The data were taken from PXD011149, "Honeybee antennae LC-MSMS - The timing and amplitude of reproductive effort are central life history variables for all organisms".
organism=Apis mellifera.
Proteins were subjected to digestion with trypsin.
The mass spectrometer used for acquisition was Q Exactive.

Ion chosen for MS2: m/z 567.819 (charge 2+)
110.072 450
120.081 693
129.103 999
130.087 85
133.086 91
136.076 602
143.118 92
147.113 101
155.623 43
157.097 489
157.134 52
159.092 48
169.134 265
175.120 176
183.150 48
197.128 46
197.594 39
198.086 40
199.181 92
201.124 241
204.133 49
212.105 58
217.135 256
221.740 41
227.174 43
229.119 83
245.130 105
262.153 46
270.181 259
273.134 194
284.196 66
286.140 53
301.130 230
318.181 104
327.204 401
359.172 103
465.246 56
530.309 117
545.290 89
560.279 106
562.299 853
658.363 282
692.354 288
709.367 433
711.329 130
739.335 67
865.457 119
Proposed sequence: [Carbamyl]-ILGVFPFNGK
Estimated probability: 90%
PTMs: carbamylation on the N-terminus
Formula: C55H83N13O13
Monoisotopic mass: 1133.6233 Da
Share of listed intensity explained: 55%
Bonds covered: 9 of 9
Protein match: UDP-glucuronosyltransferase 1-1 isoform X1 (LOC107965199, A0A7M7ITZ0)
Species: Apis mellifera
Neutral mass: 1133.623 Da
Ions assigned:
  129.103 a1
  562.299 y5
  120.081 imm F
  157.097 b1
  709.367 y6
  327.204 b3
  270.181 b2
  217.135 internal FP-CO
  865.457 y8
  245.130 internal FP
  318.181 y3
  359.172 internal PFN
  147.113 y1
  130.087 y1-NH3
  465.246 y4
  204.133 y2